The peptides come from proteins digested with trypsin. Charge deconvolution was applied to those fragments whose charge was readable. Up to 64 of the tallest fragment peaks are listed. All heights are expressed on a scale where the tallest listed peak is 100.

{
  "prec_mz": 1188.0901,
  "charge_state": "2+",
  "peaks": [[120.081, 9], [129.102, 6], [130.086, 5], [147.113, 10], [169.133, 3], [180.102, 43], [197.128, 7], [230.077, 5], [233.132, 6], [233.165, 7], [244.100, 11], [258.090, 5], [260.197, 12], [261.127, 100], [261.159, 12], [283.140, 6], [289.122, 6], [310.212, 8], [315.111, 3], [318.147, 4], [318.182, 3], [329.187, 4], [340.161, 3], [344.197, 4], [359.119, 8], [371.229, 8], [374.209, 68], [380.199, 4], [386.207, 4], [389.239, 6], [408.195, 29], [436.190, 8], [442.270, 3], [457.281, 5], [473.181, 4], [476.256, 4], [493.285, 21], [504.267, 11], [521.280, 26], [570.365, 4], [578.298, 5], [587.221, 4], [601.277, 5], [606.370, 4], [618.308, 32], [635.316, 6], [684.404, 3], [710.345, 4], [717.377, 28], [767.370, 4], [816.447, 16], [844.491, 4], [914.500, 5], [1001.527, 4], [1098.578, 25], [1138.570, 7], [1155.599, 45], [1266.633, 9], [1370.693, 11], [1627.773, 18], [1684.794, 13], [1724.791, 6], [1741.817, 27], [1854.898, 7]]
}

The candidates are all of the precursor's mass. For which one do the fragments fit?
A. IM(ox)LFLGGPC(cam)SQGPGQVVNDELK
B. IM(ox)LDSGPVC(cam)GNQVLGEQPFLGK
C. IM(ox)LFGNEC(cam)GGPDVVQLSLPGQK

The peptide is IM(ox)LFLGGPC(cam)SQGPGQVVNDELK (A). b and y ions matched in the spectrum: 19 for A, 3 for B and 6 for C.

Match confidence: 99%
Peak assignments: 261.127 [b2+], 374.209 [b3+], 1155.599 [y11+], 618.308 [y5+], 408.195 [int(M(ox)LF)], 717.377 [y6+], 1741.817 [y17+], 521.280 [b4+], 1098.578 [y10+], 493.285 [a4+], 1627.773 [y15+], 816.447 [y7+], 1684.794 [y16+], 260.197 [y2+], 261.159 [int(LF)], 1370.693 [y13+], 504.267 [y4+], 147.113 [y1+], 1266.633 [y12-NH3+], 120.081 [F immonium], 359.119 [int(NDE)], 310.212 [b3-CH4SO+], 371.229 [y3-H2O+], 1854.898 [y18+], 197.128 [b2-CH4SO+], 1138.570 [y11-NH3+], 233.165 [int(LF-CO)], 389.239 [y3+], 1724.791 [y17-NH3+], 129.102 [y1-H2O+], 233.132 [a2+], 283.140 [int(QGP)], 578.298 [y11++], 457.281 [b4-CH4SO+], 258.090 [int(PC(cam))], 230.077 [int(ND)], 601.277 [y5-NH3+], 130.086 [y1-NH3+], 473.181 [int(PC(cam)SQ)], 570.365 [b5-CH4SO+], 1001.527 [y9+], 340.161 [int(QGPG)], 315.111 [int(GPC(cam))], 318.182 [int(FLG)], 684.404 [b7-CH4SO+]